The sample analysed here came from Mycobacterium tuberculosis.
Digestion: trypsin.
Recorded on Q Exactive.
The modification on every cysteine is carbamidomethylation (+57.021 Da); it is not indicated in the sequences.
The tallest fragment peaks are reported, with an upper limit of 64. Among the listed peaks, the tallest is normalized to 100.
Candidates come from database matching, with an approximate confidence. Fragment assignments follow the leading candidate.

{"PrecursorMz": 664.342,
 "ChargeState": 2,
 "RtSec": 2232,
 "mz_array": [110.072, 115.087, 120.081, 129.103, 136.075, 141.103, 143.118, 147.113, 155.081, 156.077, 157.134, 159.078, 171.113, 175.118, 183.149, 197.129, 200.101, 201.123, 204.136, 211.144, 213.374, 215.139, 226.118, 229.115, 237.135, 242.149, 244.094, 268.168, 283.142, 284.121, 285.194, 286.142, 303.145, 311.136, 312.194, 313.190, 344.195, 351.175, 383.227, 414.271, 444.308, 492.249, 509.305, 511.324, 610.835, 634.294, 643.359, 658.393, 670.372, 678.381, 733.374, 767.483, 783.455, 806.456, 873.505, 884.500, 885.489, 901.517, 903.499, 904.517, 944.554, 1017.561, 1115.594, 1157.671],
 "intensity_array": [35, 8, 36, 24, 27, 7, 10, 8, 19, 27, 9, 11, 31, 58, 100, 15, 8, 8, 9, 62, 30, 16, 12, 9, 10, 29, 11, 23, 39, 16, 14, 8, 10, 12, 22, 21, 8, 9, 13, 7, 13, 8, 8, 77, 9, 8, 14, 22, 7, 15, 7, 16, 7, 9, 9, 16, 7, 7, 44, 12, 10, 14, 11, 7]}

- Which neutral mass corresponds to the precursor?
  1326.669 Da, obtained as 2 × (m/z − 1.00728).

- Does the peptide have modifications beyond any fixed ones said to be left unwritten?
  Negative.

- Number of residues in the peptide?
  Its length is 11 residues.

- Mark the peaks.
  {"y1": 175.118, "y8": 903.499, "a2": 283.142, "imm. F": 120.081, "imm. Y": 136.075, "y6": 678.381, "y9": 1017.561, "b2": 311.136, "y7": 806.456}

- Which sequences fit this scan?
  FYNPQGVYIAR
ID confidence: high, 99%